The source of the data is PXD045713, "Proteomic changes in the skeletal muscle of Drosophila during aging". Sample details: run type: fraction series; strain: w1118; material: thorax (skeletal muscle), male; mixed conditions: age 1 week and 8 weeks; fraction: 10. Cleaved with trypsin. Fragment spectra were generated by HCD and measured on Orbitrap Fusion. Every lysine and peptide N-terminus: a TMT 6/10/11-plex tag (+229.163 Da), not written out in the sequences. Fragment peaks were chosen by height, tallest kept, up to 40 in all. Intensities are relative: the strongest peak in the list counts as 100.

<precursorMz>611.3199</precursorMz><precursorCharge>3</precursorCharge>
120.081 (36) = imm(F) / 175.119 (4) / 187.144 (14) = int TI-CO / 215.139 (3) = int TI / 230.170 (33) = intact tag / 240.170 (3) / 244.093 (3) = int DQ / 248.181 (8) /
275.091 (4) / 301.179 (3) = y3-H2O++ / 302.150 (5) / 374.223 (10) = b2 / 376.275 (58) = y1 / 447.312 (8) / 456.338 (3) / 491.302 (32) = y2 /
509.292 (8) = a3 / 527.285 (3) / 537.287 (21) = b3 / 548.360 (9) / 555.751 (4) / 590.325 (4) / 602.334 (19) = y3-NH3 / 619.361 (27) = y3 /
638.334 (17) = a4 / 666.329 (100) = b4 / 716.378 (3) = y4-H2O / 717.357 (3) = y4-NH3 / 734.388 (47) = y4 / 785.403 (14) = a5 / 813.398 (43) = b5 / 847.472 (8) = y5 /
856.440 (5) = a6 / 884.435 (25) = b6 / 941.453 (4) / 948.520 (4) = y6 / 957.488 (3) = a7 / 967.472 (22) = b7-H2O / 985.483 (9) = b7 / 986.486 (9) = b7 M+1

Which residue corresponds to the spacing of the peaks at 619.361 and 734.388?
With a residue mass of 115.027, aspartate (D) matches the gap of 115.027.

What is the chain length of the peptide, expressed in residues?
12 residues long.

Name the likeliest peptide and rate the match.
GSYEFATIDQDK [0.99]

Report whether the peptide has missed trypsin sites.
None.

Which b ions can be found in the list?
b2, b3, b4, b5, b6 and b7.

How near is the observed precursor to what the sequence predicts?
Computed m/z 611.3208, giving -1.5 ppm error.

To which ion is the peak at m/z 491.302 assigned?
The signal at m/z 491.302 is annotated y2: the last 2 residues (DK), charge 1+.